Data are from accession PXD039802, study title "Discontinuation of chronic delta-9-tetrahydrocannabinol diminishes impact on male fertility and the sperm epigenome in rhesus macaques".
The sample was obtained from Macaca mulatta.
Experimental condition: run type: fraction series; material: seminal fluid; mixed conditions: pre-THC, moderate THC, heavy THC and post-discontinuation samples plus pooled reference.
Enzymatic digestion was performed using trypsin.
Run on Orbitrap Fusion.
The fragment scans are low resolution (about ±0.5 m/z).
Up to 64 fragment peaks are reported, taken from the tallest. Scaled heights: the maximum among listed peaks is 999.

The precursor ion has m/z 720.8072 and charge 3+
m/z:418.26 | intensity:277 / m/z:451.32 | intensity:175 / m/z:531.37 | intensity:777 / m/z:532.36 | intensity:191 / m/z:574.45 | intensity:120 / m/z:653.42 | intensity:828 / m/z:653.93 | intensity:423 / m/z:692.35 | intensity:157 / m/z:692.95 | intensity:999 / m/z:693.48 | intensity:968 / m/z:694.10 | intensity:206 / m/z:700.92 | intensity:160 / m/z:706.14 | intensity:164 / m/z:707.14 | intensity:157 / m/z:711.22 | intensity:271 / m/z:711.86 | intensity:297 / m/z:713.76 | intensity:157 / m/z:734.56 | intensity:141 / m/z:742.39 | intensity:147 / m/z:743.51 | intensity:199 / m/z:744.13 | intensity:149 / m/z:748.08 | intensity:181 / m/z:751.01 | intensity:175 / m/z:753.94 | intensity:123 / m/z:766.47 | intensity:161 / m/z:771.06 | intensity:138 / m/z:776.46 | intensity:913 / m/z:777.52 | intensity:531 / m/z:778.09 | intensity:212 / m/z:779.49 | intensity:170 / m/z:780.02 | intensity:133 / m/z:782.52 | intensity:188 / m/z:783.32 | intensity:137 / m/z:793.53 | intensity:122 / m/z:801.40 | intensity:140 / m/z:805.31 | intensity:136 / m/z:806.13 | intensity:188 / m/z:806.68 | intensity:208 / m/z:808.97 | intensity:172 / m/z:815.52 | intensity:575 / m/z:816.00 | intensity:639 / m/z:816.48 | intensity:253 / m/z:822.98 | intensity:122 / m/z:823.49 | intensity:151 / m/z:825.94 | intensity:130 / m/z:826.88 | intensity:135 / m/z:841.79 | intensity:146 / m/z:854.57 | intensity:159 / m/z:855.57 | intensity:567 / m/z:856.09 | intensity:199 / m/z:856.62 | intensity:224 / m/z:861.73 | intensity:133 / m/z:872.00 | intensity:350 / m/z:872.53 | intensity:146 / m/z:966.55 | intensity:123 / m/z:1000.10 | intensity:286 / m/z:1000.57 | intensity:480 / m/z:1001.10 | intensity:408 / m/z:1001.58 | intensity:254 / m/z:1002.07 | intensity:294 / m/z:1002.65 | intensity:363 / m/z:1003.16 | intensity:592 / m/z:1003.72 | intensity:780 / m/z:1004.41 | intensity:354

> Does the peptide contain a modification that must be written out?
Yes. To report: a TMTpro tag on the N-terminus, a TMTpro tag on K7 and a TMTpro tag on K11.

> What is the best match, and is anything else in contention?
[+304.2071]-IIPNLPK[+304.2071]PEVK[+304.2071]
Probability: 99%

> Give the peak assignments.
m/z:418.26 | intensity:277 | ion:b1 / m/z:451.32 | intensity:175 | ion:y1 / m/z:531.37 | intensity:777 | ion:b2 / m/z:532.36 | intensity:191 | ion:b2 M+1 / m/z:574.45 | intensity:120 | ion:none / m/z:653.42 | intensity:828 | ion:y6²⁺ / m/z:653.93 | intensity:423 | ion:none / m/z:692.35 | intensity:157 | ion:none / m/z:692.95 | intensity:999 | ion:b7²⁺ / m/z:693.48 | intensity:968 | ion:none / m/z:694.10 | intensity:206 | ion:none / m/z:700.92 | intensity:160 | ion:none / m/z:706.14 | intensity:164 | ion:none / m/z:707.14 | intensity:157 | ion:none / m/z:711.22 | intensity:271 | ion:none / m/z:711.86 | intensity:297 | ion:none / m/z:713.76 | intensity:157 | ion:none / m/z:734.56 | intensity:141 | ion:none / m/z:742.39 | intensity:147 | ion:b4 / m/z:743.51 | intensity:199 | ion:none / m/z:744.13 | intensity:149 | ion:none / m/z:748.08 | intensity:181 | ion:none / m/z:751.01 | intensity:175 | ion:none / m/z:753.94 | intensity:123 | ion:none / m/z:766.47 | intensity:161 | ion:none / m/z:771.06 | intensity:138 | ion:none / m/z:776.46 | intensity:913 | ion:y4 / m/z:777.52 | intensity:531 | ion:y4 M+1 / m/z:778.09 | intensity:212 | ion:none / m/z:779.49 | intensity:170 | ion:none / m/z:780.02 | intensity:133 | ion:none / m/z:782.52 | intensity:188 | ion:none / m/z:783.32 | intensity:137 | ion:none / m/z:793.53 | intensity:122 | ion:none / m/z:801.40 | intensity:140 | ion:none / m/z:805.31 | intensity:136 | ion:none / m/z:806.13 | intensity:188 | ion:b9²⁺ / m/z:806.68 | intensity:208 | ion:none / m/z:808.97 | intensity:172 | ion:none / m/z:815.52 | intensity:575 | ion:none / m/z:816.00 | intensity:639 | ion:y9²⁺ / m/z:816.48 | intensity:253 | ion:none / m/z:822.98 | intensity:122 | ion:none / m/z:823.49 | intensity:151 | ion:none / m/z:825.94 | intensity:130 | ion:none / m/z:826.88 | intensity:135 | ion:none / m/z:841.79 | intensity:146 | ion:none / m/z:854.57 | intensity:159 | ion:none / m/z:855.57 | intensity:567 | ion:b5 or b10²⁺ / m/z:856.09 | intensity:199 | ion:none / m/z:856.62 | intensity:224 | ion:none / m/z:861.73 | intensity:133 | ion:none / m/z:872.00 | intensity:350 | ion:y10²⁺ / m/z:872.53 | intensity:146 | ion:none / m/z:966.55 | intensity:123 | ion:none / m/z:1000.10 | intensity:286 | ion:none / m/z:1000.57 | intensity:480 | ion:none / m/z:1001.10 | intensity:408 | ion:none / m/z:1001.58 | intensity:254 | ion:none / m/z:1002.07 | intensity:294 | ion:none / m/z:1002.65 | intensity:363 | ion:none / m/z:1003.16 | intensity:592 | ion:none / m/z:1003.72 | intensity:780 | ion:none / m/z:1004.41 | intensity:354 | ion:none

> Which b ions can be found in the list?
b1, b2, b4, b7 and b9.